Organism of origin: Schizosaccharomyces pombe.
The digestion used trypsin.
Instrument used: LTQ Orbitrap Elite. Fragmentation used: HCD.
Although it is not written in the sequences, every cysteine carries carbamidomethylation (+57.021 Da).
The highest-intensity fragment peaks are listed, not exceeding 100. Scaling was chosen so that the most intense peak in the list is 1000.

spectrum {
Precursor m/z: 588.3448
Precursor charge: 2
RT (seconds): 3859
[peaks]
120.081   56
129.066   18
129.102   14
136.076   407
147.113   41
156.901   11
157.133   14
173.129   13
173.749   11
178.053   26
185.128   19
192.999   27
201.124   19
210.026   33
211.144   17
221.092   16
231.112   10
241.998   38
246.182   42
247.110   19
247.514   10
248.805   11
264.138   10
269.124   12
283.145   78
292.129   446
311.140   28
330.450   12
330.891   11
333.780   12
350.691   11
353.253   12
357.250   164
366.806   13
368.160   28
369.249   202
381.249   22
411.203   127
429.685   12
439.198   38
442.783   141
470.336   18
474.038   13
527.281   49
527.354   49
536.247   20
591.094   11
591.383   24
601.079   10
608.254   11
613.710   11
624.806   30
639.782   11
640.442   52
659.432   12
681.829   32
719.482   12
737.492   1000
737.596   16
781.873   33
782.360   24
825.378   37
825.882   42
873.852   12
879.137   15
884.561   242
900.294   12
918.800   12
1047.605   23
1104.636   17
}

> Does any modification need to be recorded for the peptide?
No, there is none to report.

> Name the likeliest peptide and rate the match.
AGYFPLGLPIK (prob. 99%)

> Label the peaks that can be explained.
737.492 y7; 292.129 b3; 136.076 imm Y; 884.561 y8; 369.249 y7 2+; 357.250 y3; 442.783 y8 2+; 411.203 a4; 283.145 internal-YF-CO; 120.081 imm F; 640.442 y6; 527.354 y5; 147.113 y1; 439.198 b4; 368.160 internal-GYF; 311.140 internal-YF; 591.383 internal-PLGLPI; 381.249 internal-PLGL; 536.247 b5; 129.066 b2; 470.336 y4; 211.144 internal-PL; 1104.636 y10; 221.092 internal-GY; 129.102 y1-H2O; 264.138 a3

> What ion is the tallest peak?
m/z 737.492, ion y7, the last 7 residues (PLGLPIK), charge 1+.

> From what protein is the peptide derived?
GYF domain-containing protein mpd2 (mpd2, O36025), residues 413 to 423.

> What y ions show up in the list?
y1, y3, y4, y5, y6, y7, y8 and y10.

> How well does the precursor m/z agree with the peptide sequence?
The deviation from the calculated m/z of 588.3448 is 0.0 ppm.